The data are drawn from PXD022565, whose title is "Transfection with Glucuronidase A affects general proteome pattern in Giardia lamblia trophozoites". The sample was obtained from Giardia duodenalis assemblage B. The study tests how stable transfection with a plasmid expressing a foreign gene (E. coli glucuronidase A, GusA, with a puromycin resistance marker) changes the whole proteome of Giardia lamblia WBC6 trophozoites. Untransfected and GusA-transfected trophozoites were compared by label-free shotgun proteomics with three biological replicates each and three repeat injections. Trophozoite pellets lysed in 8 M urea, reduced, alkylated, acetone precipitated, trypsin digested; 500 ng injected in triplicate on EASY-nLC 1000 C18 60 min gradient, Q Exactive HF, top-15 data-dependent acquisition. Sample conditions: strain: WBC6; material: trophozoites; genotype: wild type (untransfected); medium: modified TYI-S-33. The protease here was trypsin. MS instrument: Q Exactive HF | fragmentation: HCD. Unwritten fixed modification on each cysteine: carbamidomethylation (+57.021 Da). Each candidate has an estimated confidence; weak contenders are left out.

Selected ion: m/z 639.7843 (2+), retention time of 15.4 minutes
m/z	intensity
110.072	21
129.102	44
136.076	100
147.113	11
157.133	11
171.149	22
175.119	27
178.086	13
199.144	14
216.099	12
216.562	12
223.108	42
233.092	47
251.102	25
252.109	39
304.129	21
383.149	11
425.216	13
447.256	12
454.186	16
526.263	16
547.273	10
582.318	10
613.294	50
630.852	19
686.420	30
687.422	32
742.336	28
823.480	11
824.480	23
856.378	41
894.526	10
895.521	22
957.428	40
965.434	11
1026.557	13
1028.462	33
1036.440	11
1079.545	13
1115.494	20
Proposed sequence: YSATNESTYSR (prob. 0.99)
Modified residues: none
Elemental formula: C53H79N15O22
Monoisotopic mass: 1277.5524 Da
Precursor mass error: +1.3 ppm
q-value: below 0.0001
Residues the ladder does not order: Y9-S10
Fragment matches:
110.072	21	none
129.102	44	none
136.076	100	Y immonium
147.113	11	none
157.133	11	none
171.149	22	none
175.119	27	y1
178.086	13	none
199.144	14	none
216.099	12	internal-TN
216.562	12	none
223.108	42	a2
233.092	47	b2-H2O
251.102	25	b2
252.109	39	none
304.129	21	b3-H2O
383.149	11	none
425.216	13	y3
447.256	12	none
454.186	16	none
526.263	16	y4
547.273	10	none
582.318	10	none
613.294	50	y5
630.852	19	none
686.420	30	none
687.422	32	none
742.336	28	y6
823.480	11	none
824.480	23	none
856.378	41	y7
894.526	10	none
895.521	22	none
957.428	40	y8
965.434	11	none
1026.557	13	none
1028.462	33	y9
1036.440	11	none
1079.545	13	none
1115.494	20	y10